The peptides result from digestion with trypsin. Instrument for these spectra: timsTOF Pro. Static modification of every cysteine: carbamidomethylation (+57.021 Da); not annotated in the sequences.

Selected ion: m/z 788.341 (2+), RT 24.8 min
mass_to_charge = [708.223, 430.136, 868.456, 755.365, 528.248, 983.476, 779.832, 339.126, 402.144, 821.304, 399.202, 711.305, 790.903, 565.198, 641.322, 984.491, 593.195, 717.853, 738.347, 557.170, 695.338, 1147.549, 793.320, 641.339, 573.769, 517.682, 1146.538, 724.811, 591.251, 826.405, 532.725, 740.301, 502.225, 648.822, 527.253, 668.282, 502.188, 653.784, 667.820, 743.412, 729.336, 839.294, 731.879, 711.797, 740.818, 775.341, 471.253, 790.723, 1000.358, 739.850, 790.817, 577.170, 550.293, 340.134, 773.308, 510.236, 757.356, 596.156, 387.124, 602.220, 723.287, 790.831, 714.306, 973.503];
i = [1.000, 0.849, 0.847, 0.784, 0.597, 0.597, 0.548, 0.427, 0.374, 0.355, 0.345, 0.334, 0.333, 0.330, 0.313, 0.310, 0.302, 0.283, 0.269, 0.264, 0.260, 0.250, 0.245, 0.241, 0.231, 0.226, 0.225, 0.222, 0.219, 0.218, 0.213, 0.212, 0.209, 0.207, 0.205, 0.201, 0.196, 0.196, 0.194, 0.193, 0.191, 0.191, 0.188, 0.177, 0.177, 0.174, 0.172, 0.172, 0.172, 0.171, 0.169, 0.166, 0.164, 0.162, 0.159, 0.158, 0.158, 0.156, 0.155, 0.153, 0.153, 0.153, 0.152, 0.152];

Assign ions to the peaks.
- y3 +SHR, 399.202
- y4 +E, 528.248
- y5 +L, 641.339
- y6 +N, 755.365
- y7 +I, 868.456
- y8 +D, 983.476
- y9 +Y, 1146.538
- y9²⁺, 573.769
- y10²⁺ +C, 653.784
- y11²⁺ +D, 711.305
- b4, 430.136
- b5 +Y, 593.195
- b6 +D, 708.223
- b7 +I, 821.304
- y4-H2O, 510.236
- y6-NH3, 738.347
- a5, 565.198
- p-NH3²⁺, 779.832
- y9+i, 1147.549

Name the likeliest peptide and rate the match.
#1 PGDCYDINLESHR [very strong]

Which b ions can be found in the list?
b4, b5, b6 and b7.

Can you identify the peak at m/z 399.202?
The ion observed at m/z 399.202 is y3. It represents the last 3 residues (SHR), charge 1+.

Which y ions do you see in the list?
y3, y4, y5, y6, y7, y8, y9, y10 and y11.

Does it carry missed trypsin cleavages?
No site was missed.